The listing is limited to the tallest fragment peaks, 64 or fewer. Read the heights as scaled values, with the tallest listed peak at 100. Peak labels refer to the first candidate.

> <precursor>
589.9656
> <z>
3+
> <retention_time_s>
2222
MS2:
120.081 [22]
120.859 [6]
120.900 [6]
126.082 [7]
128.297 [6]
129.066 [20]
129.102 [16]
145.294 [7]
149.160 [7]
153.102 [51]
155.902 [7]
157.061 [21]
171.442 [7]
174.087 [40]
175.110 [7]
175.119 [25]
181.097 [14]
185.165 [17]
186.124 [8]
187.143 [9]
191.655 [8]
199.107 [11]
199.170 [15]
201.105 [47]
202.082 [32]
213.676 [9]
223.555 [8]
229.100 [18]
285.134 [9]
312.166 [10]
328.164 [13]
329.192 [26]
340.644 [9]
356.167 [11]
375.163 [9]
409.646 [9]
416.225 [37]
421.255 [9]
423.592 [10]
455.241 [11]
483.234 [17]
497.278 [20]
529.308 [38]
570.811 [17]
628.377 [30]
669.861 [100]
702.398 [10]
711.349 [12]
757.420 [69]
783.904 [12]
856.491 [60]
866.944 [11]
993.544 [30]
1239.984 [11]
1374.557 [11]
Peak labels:
- 175.119: y1
- 329.192: y3
- 416.225: y4
- 529.308: y5
- 628.377: y6
- 757.420: y7
- 856.491: y8
- 993.544: y9
- 497.278: y9++
- 570.811: y10++
- 669.861: y12++
- 783.904: y14++
- 202.082: b2
- 312.166: y3-NH3
- 711.349: b13-H2O++
- 174.087: a2
- 181.097: int PT-H2O
- 199.107: int PT
- 201.105: int PM-CO
- 229.100: int PM
- 285.134: int FH
- 483.234: int PTFH
- 120.081: F immonium
First choice: NSPMPTFHVEVLSPGR
Confidence: very strong, 99%
Next best: none found
Modified residues: none
Monoisotopic mass: 1766.8774 Da
Precursor mass error: -1.4 ppm
Intensity explained: 65%
Bonds covered: 11 of 15
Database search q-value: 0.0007
Observed mass: 1766.875 Da
Residues the ladder does not order: N1-S2, P3-M4, P5-T6, P14-G15

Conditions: Protease: trypsin. The data come from Orbitrap Fusion.